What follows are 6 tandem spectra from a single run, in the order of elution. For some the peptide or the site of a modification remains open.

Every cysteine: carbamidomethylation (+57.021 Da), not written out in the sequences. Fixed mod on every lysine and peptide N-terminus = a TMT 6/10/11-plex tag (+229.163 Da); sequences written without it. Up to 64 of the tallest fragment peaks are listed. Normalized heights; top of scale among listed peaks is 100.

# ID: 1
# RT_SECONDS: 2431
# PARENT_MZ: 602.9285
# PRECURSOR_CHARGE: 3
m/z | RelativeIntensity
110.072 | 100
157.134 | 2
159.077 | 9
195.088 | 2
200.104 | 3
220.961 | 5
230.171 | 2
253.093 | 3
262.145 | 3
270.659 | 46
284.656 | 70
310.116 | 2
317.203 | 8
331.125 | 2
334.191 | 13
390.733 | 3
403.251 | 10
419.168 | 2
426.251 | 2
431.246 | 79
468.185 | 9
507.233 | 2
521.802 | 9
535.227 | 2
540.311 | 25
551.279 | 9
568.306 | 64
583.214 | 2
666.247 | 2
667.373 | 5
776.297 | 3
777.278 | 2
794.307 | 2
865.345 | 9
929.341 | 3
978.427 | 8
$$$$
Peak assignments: H immonium at 110.072 | b2 at 431.246 | b3^2 at 284.656 | b3 at 568.306 | a3 at 540.311 | b4^2 at 334.191 | a2 at 403.251 | y5-98 at 468.185 | b3-17 at 551.279 | y2-98 at 159.077 | b1 at 317.203 | b4 at 667.373 | int(AQ) at 200.104 | int(DH) at 253.093 | b5^2 at 390.733 | y9-98 at 929.341 | b6^2 at 426.251 | y6-98 at 583.214 | y4-98 at 331.125 | int(DHG) at 310.116 | int(HG) at 195.088 | whole tag at 230.171
Rank 1: SNHVLAQM(+15.99)DHGDS(+79.97)A
Match confidence: 0.99
Other candidates: none found
Calculated mass: 1805.7607 Da
Error: +1.7 ppm
Organism: Mus musculus

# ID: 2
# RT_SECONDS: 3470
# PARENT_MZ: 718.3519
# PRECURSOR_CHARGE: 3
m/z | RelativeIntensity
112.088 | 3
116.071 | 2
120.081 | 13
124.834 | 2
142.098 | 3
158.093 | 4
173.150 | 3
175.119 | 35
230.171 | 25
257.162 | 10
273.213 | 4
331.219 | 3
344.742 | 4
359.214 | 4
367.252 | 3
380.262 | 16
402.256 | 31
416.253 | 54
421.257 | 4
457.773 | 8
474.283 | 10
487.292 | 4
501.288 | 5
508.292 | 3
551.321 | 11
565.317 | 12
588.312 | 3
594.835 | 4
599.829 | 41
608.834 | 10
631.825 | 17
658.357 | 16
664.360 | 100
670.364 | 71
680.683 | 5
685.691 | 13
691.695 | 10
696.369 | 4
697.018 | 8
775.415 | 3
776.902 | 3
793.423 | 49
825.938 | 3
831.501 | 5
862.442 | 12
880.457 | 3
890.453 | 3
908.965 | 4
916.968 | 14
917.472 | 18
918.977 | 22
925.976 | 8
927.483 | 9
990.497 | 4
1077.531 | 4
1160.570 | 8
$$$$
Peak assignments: b3^2 at 416.253 | y7 at 793.423 | y1 at 175.119 | whole tag at 230.171 | b7-98^2 at 631.825 | prec-98^3 at 685.691 | F immonium at 120.081 | y8-98 at 862.442 | y2-17 at 257.162 | prec-64^3 at 697.018 | b3 at 831.501 | b1 at 359.214 | y6 at 696.369 | y10-98 at 1077.531 | y1-17 at 158.093 | y9-98 at 990.497 | y3 at 421.257 | y4 at 508.292 | R-17 immonium at 112.088 | y7-18 at 775.415 | b6-18^2 at 588.312 | a1 at 331.219
Rank 1: EKDM(+15.99)SQS(+79.97)PTSSFVR
Match confidence: 0.55
Other candidates: EKDM(+15.99)S(+79.97)QSPTSSFVR, 0.45
These differ only in where the modification sits.
Organism: Mus musculus

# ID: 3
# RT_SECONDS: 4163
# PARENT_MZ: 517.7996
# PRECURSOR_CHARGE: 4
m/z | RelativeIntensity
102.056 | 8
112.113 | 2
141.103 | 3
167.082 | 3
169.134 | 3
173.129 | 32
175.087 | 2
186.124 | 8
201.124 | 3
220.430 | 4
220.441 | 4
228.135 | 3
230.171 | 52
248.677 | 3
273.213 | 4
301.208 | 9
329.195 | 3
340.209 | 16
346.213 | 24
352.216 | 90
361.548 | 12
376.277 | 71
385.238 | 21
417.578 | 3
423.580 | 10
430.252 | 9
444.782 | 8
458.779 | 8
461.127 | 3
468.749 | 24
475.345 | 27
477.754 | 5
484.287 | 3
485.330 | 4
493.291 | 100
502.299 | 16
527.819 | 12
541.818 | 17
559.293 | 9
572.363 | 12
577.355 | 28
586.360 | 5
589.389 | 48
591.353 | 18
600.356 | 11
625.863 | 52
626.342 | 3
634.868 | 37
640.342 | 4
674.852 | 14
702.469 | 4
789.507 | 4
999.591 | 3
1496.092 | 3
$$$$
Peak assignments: b5-98^2 at 493.291 | y1 at 376.277 | whole tag at 230.171 | y3 at 589.389 | b8-98^2 at 634.868 | int(SI-28) at 173.129 | y2 at 475.345 | b7-98^2 at 591.353 | b6-98^2 at 541.818 | b8-18^2 at 674.852 | y3-17 at 572.363 | b2 at 430.252 | b3 at 559.293 | b1 at 301.208 | b4^2 at 458.779 | E immonium at 102.056 | a1 at 273.213 | y4 at 702.469 | b7^2 at 640.342 | y5 at 789.507 | int(IN) at 228.135 | int(SI) at 201.124
Rank 1: AEEKS(+79.97)PVSINVK
Match confidence: 0.99
Other candidates: none found
Calculated mass: 2067.1586 Da
Error: +5.2 ppm
Organism: Mus musculus

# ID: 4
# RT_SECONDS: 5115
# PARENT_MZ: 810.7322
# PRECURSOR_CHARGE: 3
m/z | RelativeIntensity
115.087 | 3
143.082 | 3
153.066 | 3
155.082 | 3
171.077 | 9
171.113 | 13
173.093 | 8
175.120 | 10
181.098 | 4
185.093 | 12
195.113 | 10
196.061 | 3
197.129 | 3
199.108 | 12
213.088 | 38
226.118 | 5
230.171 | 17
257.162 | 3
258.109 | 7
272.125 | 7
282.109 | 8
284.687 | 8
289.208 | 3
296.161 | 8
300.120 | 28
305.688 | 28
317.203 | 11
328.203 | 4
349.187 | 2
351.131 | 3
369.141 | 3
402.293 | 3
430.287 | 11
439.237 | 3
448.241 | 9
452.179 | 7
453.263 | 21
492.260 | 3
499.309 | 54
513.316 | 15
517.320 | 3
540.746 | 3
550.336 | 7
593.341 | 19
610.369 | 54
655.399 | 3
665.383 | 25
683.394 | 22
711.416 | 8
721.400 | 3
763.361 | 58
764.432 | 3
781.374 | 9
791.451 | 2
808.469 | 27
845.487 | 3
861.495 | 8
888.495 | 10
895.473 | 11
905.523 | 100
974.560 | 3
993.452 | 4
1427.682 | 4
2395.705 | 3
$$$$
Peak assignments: y8 at 905.523 | b5-18 at 763.361 | y5 at 610.369 | b3-98 at 499.309 | int(PD) at 213.088 | int(SPD) at 300.120 | y5^2 at 305.688 | y7 at 808.469 | b5-98 at 683.394 | y8^2 at 453.263 | y5-17 at 593.341 | whole tag at 230.171 | y4 at 513.316 | int(PT-28) at 171.113 | int(PT) at 199.108 | int(PS) at 185.093 | b1 at 317.203 | b2 at 430.287 | b7-98 at 895.473 | y8-17 at 888.495 | int(PP) at 195.113 | y1 at 175.120 | b5 at 781.374 | int(PPT) at 296.161 | y6 at 711.416 | int(SPD-18) at 282.109 | int(TA) at 173.093 | int(AAD) at 258.109 | int(PQ) at 226.118 | b13-98 at 1427.682 | int(PT-18) at 181.098 | b7 at 993.452 | int(AA) at 143.082 | int(TA-18) at 155.082 | a2 at 402.293 | int(AA-28) at 115.087 | a1 at 289.208 | y4^2 at 257.162
Rank 1: SLS(+79.97)PSPDSSTAADPPTPPQLR
Match confidence: 0.80
Other candidates: SLSPS(+79.97)PDSSTAADPPTPPQLR, 0.15
These differ only in where the modification sits.
Organism: Mus musculus

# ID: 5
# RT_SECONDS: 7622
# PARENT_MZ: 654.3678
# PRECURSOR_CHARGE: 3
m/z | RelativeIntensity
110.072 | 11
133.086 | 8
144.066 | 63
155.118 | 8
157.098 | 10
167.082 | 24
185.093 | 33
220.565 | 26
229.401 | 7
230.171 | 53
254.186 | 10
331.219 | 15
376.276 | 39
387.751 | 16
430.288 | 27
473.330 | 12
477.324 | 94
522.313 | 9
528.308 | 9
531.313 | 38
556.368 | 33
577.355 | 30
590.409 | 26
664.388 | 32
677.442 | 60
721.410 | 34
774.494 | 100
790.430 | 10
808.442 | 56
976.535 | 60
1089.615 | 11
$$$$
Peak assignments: y5 at 774.494 | y2 at 477.324 | y4 at 677.442 | b8-98 at 976.535 | b6 at 808.442 | whole tag at 230.171 | y1 at 376.276 | b5 at 721.410 | int(PS) at 185.093 | b4 at 664.388 | b3 at 577.355 | b2 at 430.288 | y3 at 590.409 | int(PS-18) at 167.082 | y5^2 at 387.751 | b1 at 331.219 | b9-98 at 1089.615 | b6-18 at 790.430 | int(PS-28) at 157.098
Rank 1: TVFSGSVS(+79.97)IPSITK
Match confidence: 0.95
Other candidates: none found
Calculated mass: 1960.0688 Da
Error: +6.5 ppm
Organism: Mus musculus

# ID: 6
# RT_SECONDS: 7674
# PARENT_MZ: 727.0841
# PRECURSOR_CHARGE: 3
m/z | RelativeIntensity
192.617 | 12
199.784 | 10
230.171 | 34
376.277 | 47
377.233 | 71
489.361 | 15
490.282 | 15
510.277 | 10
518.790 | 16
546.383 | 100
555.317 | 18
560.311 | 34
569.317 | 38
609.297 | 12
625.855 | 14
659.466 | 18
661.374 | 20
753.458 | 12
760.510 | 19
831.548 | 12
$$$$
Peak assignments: y3 at 546.383 | b5-98^2 at 377.233 | y1 at 376.277 | b9-98^2 at 569.317 | whole tag at 230.171 | b11-98^2 at 661.374 | y5 at 760.510 | y4 at 659.466 | b8-98^2 at 518.790 | y2 at 489.361 | b7-98^2 at 490.282 | b10-98^2 at 625.855 | y6 at 831.548 | b5-98 at 753.458 | b9-18^2 at 609.297
Rank 1: RNLAS(+79.97)PEGTLATLGLK
Match confidence: 0.99
Other candidates: none found
Calculated mass: 2178.2179 Da
Error: +5.8 ppm
Organism: Mus musculus

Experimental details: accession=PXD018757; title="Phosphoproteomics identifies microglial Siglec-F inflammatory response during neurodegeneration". Material from Mus musculus was analysed. Phosphoproteomics of mouse models of neurodegeneration (CK-p25, 5XFAD, Tau P301S) in hippocampus and cortex, compared with wild-type or control mice. TMT-multiplexed peptides were enriched for phosphotyrosine, MAPK/CDK substrate motifs or global phosphopeptides. Conditions of this sample: method: TMT labelled, phosphopeptide enrichment, LC-MS/MS. Digestion of the proteins employed trypsin. Fragmentation type: HCD.